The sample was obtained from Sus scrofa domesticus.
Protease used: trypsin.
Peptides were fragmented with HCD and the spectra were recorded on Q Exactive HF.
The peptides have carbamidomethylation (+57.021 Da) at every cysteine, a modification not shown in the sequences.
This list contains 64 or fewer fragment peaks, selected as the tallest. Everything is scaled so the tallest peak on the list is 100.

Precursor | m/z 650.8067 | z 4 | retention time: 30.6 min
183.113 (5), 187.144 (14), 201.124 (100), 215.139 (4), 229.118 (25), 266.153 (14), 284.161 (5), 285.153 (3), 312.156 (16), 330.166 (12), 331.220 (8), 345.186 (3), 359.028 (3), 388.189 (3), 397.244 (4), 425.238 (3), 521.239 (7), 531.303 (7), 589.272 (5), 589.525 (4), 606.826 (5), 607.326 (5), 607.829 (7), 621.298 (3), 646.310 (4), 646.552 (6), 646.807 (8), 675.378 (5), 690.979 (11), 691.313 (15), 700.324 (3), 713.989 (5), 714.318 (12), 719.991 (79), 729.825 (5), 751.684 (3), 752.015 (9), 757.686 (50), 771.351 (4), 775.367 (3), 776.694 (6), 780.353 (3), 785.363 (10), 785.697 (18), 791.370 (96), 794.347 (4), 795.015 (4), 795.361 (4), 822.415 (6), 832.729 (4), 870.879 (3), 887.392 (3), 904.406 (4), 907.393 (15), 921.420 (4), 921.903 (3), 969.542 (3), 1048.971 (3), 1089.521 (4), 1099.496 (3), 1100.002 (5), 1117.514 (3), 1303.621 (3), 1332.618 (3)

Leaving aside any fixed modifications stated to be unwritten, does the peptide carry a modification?
Negative.

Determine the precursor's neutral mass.
2599.198 Da, obtained as 4 × (m/z − 1.00728).

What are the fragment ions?
331.220: y2; 531.303: y4; 266.153: y4++; 775.367: y6; 388.189: y6++; 904.406: y7; 521.239: y8++; 621.298: y10++; 729.825: y12++; 794.347: y13++; 907.393: y15++; 690.979: y17+++; 719.991: y18+++; 757.686: y19+++; 791.370: y20+++; 229.118: b2; 330.166: b3; 714.318: b19+++; 887.392: y7-NH3; 312.156: b3-H2O; 425.238: b4-H2O; 201.124: a2; 646.310: p-H2O++++; 646.552: p-NH3++++; 187.144: int(LT-CO); 215.139: int(LT); 345.186: int(STR); 646.807: p-NH3++++ M+1; 691.313: y17+++ M+1

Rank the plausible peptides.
{"DLTLSTRPEEGCSLHEEDAERR": "99%"}

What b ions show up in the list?
b2, b3 and b19.

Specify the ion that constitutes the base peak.
At m/z 201.124 the ion is a2, which denotes the first 2 residues (DL), charge 1+, minus CO.

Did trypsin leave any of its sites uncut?
Uncut after R21; total 1.